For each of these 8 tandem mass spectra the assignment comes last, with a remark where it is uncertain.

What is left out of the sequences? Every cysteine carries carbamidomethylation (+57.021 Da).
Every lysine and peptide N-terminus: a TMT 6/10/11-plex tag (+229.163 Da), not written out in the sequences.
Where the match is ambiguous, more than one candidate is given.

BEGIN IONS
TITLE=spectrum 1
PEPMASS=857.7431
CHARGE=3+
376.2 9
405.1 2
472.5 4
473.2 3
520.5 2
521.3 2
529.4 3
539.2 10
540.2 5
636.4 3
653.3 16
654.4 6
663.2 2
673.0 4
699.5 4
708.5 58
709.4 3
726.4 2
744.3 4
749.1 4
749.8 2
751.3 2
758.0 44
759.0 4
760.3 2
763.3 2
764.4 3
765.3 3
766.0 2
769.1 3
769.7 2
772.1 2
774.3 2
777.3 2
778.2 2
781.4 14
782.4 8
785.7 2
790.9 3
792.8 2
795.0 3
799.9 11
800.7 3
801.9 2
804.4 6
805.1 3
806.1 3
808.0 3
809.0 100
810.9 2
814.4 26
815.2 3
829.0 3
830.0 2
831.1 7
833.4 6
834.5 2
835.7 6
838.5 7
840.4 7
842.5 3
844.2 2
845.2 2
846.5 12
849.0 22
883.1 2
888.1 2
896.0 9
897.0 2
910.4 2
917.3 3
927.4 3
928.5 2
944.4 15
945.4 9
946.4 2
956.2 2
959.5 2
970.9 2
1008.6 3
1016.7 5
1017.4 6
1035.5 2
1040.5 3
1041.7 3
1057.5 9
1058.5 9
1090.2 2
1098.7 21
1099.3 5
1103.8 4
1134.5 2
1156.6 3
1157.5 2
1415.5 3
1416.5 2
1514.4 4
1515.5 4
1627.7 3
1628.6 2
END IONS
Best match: GQGT[Phospho]FDGEENAVLYQNYK 99%
Modified residues: phosphorylation on T4
Monoisotopic mass: 2570.2096 Da
Protein match: Rho guanine nucleotide exchange factor 26 (ARHGEF26, Q96DR7)
Protein positions: 367-384
Order taken from the database: G1-D6, G7-A11
Ion assignments: y1 at 376.2 | y2 at 539.2 | y3 at 653.3 | y3 iso1 at 654.4 | b11^2+ at 708.5 | b12^2+ at 758.0 | y4-17 at 764.4 | y4 at 781.4 | y4 iso1 at 782.4 | b13^2+ at 814.4 | y12^2+ at 829.0 | b14^2+ at 896.0 | y5-17 at 927.4 | y5 or a7 at 944.4 | y6-17 at 1040.5 | y6 at 1057.5 | b17^2+ at 1098.7 | y7 at 1156.6 | y7 iso1 at 1157.5 | b11 at 1415.5 | b11 iso1 at 1416.5 | b13 at 1627.7 | b13 iso1 at 1628.6

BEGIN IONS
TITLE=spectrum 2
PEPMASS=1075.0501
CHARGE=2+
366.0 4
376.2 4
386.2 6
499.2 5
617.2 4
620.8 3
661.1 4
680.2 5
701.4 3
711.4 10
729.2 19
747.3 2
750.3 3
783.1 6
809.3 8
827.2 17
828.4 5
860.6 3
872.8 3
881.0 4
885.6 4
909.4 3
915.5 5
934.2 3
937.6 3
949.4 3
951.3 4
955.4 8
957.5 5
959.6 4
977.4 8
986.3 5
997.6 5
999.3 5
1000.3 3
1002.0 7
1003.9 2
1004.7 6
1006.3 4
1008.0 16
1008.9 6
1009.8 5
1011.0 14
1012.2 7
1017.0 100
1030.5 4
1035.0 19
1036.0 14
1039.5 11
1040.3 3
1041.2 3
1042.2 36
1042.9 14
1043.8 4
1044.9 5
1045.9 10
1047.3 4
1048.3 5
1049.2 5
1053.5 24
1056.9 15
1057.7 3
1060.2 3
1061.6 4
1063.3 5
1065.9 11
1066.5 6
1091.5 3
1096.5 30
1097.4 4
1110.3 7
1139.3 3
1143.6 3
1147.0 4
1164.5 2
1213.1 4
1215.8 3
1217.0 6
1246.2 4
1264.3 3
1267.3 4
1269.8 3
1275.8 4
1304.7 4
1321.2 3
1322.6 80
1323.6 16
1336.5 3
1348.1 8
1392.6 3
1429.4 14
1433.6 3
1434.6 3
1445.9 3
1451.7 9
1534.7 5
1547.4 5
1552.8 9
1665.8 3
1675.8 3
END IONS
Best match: SS[Phospho]ITEPEGPGGPNIQK 50% / S[Phospho]SITEPEGPGGPNIQK 50%
Positional isomers that this scan does not fully resolve.
Protein match: Apoptosis-stimulating of p53 protein 1 (PPP1R13B, Q96KQ4)
Protein positions: 709-724
Ion assignments for the first candidate: y1 at 376.2 | b2-98 at 386.2 | b3-98 at 499.2 | b4-18 at 680.2 | b5-98 at 729.2 | b5-18 at 809.3 | b5 at 827.2 | y6 at 885.6 | b7-98 at 955.4 | y8 at 1039.5 | b7 at 1053.5 | prec-18^2+ at 1065.9 | y9 at 1096.5 | y9 iso1 at 1097.4 | y11-18 at 1304.7 | y11 at 1322.6 | y11 iso1 at 1323.6 | b13-98 at 1434.6 | y12 at 1451.7 | y13-18 at 1534.7 | y13 at 1552.8 | y14 at 1665.8 | b15-98 at 1675.8

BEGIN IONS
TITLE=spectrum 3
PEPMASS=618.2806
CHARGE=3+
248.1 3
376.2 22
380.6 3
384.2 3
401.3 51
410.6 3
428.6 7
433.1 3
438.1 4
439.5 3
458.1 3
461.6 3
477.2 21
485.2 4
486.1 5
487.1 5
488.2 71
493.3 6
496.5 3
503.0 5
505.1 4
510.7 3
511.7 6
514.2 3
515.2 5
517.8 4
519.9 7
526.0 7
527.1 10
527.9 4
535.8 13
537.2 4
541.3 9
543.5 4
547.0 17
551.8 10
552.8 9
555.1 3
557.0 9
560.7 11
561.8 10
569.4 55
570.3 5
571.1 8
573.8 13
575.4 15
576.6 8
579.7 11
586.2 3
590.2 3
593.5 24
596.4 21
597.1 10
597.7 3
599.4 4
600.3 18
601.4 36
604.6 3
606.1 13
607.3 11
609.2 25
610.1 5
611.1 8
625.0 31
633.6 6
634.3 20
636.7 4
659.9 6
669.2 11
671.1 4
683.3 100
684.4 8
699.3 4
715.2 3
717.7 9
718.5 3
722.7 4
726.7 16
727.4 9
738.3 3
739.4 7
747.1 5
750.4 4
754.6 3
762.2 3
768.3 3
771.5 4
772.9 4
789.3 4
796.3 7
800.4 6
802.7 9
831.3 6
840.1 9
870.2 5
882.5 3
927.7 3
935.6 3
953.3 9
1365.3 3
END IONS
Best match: TSSVS[Phospho]S[Phospho]ISQVSPER 45% / TSSVS[Phospho]SIS[Phospho]QVSPER 15% / TSS[Phospho]VSS[Phospho]ISQVSPER 10% / TS[Phospho]SVSS[Phospho]ISQVSPER 10%
Positional isomers that this scan does not fully resolve.
Ion assignments for the first candidate: y3 at 401.3 | b7-98^2+ or a3 at 477.2 | y4 at 488.2 | b3 at 505.1 | b8-18^2+ at 560.7 | y5-18 or b8^2+ at 569.4 | b9-18^2+ or y10^2+ at 625.0 | b10-98^2+ or b9^2+ at 634.3 | b10^2+ at 683.3 | y6 at 715.2 | b12-98^2+ or b11^2+ at 726.7 | b5 at 771.5 | b13^2+ at 840.1

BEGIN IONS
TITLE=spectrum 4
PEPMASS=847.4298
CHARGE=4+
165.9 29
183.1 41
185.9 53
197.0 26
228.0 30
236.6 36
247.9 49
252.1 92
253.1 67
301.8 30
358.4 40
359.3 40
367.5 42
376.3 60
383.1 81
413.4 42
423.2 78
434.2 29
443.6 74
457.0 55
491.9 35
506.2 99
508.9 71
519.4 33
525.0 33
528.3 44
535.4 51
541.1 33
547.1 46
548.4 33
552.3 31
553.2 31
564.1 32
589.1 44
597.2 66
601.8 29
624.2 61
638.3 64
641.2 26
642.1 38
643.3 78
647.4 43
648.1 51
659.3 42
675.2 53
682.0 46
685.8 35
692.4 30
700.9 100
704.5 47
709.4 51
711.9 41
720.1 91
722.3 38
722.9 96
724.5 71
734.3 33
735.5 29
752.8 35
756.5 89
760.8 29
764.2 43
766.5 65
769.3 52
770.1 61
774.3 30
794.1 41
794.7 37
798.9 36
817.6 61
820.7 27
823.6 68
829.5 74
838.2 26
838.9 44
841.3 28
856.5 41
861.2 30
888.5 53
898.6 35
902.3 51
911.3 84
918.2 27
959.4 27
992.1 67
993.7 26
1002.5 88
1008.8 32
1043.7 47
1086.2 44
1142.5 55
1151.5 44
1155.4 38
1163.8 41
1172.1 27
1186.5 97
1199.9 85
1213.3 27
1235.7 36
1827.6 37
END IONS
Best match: no reliable match

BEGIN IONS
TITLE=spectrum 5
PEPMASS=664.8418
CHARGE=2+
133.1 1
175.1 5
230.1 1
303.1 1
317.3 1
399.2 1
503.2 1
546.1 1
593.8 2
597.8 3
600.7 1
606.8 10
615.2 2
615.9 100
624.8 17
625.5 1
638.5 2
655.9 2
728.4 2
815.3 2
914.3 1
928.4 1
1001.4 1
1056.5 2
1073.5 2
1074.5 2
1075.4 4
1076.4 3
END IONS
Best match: STQS[Phospho]LSLQR 75% / STQSLS[Phospho]LQR 10% / ST[Phospho]QSLSLQR 5%
Positional isomers that this scan does not fully resolve.
Protein match: Uncharacterized protein C11orf96 (C11orf96, Q7Z7L8)
Protein positions: 93-101
Ion assignments for the first candidate: y1 at 175.1 | y2 at 303.1 | b4-98 at 615.2 | prec-98^2+ at 615.9 | prec-18^2+ at 655.9 | b5-98 at 728.4 | b6-98 at 815.3 | b7-98 at 928.4 | b8-98 at 1056.5

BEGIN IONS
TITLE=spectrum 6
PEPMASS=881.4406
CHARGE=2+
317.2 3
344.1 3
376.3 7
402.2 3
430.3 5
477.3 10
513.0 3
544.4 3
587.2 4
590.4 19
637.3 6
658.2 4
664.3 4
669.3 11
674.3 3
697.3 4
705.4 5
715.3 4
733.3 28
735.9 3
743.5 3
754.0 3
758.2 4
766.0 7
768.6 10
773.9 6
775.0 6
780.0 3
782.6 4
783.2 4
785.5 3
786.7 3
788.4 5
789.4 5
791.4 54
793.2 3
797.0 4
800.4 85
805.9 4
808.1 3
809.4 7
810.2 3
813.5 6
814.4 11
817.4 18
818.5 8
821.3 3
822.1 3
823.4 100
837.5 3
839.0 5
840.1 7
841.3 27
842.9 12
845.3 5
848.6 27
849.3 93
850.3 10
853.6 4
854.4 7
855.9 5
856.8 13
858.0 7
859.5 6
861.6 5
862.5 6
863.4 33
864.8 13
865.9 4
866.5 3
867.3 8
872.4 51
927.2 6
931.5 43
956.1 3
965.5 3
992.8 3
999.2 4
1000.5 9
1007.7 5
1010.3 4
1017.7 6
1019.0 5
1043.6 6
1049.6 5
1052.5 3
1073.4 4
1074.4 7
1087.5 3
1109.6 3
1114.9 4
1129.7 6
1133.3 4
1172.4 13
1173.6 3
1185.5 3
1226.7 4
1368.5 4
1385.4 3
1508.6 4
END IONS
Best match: SLM[Oxidation]SS[Phospho]PEDLTK 90% / SLM[Oxidation]S[Phospho]SPEDLTK 10%
Positional isomers that this scan does not fully resolve.
Modified residues: oxidation on M3 and phosphorylation on S5
Monoisotopic mass: 1760.8673 Da
Protein match: Microtubule-associated protein 1B (MAP1B, P46821)
Protein positions: 828-838
Order taken from the database: P6-E7
Ion assignments for the first candidate: b1 at 317.2 | y1 at 376.3 | a2 at 402.2 | b2 at 430.3 | y2 at 477.3 | y3 at 590.4 | b4 at 664.3 | y4 at 705.4 | b5-98 at 733.3 | y5-17 at 817.4 | y5-17 iso1 at 818.5 | prec-18^2+ at 872.4 | y6 at 931.5 | y7-98 at 1000.5 | b8-98 at 1074.4 | y8-98 at 1087.5 | b8 at 1172.4 | y8 at 1185.5 | b10-18 at 1368.5

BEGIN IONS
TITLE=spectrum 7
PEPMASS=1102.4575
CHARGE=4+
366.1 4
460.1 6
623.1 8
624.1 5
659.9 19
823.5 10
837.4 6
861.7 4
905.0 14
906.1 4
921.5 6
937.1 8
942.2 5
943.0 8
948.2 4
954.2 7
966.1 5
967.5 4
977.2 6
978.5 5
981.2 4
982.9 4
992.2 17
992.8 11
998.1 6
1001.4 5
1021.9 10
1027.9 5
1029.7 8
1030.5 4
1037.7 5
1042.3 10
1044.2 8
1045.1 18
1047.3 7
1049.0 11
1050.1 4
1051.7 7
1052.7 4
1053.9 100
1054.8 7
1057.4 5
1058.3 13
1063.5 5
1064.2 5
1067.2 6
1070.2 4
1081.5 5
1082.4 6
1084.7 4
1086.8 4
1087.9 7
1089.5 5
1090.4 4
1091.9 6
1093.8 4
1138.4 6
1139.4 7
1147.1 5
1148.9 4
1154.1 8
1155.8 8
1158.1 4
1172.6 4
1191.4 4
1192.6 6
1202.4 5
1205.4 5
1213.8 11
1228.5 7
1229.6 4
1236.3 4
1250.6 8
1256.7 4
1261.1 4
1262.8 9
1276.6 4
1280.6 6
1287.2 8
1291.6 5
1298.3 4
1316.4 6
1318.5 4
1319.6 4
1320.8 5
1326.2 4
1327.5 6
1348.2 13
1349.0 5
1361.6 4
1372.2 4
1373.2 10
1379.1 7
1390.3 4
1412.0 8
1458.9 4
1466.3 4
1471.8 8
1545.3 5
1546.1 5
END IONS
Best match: none found

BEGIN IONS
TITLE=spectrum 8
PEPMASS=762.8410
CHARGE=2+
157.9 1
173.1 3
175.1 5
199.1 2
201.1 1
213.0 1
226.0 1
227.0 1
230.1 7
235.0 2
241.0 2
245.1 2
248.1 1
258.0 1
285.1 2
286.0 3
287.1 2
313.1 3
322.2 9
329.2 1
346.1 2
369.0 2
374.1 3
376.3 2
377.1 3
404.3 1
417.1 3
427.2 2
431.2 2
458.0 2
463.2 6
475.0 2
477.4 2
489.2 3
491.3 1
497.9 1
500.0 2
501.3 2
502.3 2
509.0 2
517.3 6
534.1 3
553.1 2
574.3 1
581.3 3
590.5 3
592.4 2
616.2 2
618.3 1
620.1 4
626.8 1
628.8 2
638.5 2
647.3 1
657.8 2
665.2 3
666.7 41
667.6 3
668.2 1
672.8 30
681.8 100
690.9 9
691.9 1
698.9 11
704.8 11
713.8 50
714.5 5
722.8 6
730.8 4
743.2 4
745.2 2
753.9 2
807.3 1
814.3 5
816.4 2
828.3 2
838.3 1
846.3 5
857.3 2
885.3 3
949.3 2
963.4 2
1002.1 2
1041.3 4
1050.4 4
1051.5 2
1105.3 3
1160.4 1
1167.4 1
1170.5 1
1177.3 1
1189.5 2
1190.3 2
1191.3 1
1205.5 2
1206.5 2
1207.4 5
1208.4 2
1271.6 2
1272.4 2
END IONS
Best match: M[Oxidation]GFPEAASS[Phospho]FR 90% / M[Oxidation]GFPEAAS[Phospho]SFR 10%
Positional isomers that this scan does not fully resolve.
Modified residues: oxidation on M1 and phosphorylation on S9
Monoisotopic mass: 1523.6683 Da
Protein match: Sterol carrier protein 2 (SCP2, P22307)
Protein positions: 405-415
Order taken from the database: G2-F3, P4-A7
Ion assignments for the first candidate: y1 at 175.1 | y2 at 322.2 | b1 at 377.1 | y3 at 489.2 | b3 at 581.3 | prec-98^2+ at 713.8 | prec-18^2+ at 753.9 | y8-98 at 846.3 | b7 at 949.3 | y10-98 at 1050.4 | y10-98 iso1 at 1051.5

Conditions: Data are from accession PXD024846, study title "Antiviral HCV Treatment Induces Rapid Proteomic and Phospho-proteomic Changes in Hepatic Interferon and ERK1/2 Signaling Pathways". Derived from Homo sapiens. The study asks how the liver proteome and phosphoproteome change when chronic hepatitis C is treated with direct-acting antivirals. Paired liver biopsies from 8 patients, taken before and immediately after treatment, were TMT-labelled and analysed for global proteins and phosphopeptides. What were the spectra measured on? Orbitrap Fusion. Low-resolution MS/MS; allow 0.5 m/z on fragment masses.